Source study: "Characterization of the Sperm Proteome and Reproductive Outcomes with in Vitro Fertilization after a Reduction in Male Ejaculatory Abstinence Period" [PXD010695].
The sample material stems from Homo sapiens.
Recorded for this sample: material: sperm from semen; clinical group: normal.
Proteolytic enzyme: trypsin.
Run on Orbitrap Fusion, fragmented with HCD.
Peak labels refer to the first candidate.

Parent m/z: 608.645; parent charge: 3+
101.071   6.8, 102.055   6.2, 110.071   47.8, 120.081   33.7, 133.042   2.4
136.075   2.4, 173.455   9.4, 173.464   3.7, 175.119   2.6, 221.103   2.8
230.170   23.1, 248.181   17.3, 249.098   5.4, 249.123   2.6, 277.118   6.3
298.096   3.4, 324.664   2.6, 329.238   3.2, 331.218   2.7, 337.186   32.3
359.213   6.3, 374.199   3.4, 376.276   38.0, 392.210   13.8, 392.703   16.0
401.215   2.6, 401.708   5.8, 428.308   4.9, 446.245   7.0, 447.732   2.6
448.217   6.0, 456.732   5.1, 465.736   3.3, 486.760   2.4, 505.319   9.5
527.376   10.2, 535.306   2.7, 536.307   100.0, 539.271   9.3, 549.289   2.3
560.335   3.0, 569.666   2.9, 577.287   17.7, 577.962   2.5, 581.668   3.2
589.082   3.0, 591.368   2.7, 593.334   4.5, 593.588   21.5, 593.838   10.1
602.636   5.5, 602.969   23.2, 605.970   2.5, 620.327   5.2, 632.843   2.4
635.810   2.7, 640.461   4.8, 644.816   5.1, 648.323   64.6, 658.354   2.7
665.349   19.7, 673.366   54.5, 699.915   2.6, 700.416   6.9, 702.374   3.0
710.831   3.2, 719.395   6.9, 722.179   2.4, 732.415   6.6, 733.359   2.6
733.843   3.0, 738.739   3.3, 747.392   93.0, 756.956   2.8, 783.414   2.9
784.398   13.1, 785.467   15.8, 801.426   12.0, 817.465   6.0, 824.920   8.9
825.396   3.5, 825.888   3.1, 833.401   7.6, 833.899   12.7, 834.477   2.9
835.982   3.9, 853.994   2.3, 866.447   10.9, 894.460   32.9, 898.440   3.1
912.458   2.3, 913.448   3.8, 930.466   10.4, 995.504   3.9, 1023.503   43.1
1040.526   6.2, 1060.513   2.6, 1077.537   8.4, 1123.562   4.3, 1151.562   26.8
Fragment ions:
y1: 376.276
y2: 536.307
y3: 673.366
y3(2+): 337.186
y4: 801.426
y4(2+): 401.215
y5: 930.466
y5(2+): 465.736
y6: 1077.537
y6(2+): 539.271
y10(2+): 733.359
b1: 359.213
b2: 446.245
b3: 577.287
b4: 648.323
b5: 747.392
b6: 894.460
b7: 1023.503
b8: 1151.562
b9(2+): 644.816
y4-H2O: 783.414
y4-NH3: 784.398
y4-NH3(2+): 392.703
y5-H2O: 912.458
y5-NH3: 913.448
y5-H2O(2+): 456.732
y6-NH3: 1060.513
b9-H2O(2+): 635.810
a1: 331.218
a3: 549.289
a4: 620.327
a5: 719.395
a7: 995.504
a8: 1123.562
prec-H2O(3+): 602.636
prec-NH3(3+): 602.969
internal FE-CO: 249.123
internal FE: 277.118
internal HC(cam): 298.096
Q immonium: 101.071
E immonium: 102.055
H immonium: 110.071
F immonium: 120.081
C(cam) immonium: 133.042
tag ion: 230.170
Best hit: (tmt)-ESMAVFEQHC(cam)K(tmt) (prob. 99%)
Modified residues: a TMT 6/10/11-plex tag on the N-terminus, carbamidomethylation on C10 and a TMT 6/10/11-plex tag on K11
Formula: C73[13C]8H128N18[15N]2O23S2
Matched intensity: 72%
Bonds covered: 10 of 10
From protein: Mitogen-activated protein kinase kinase kinase 7 (MAP3K7, O43318)
Position in protein: 518-528
Order not fixed by the main ion series: none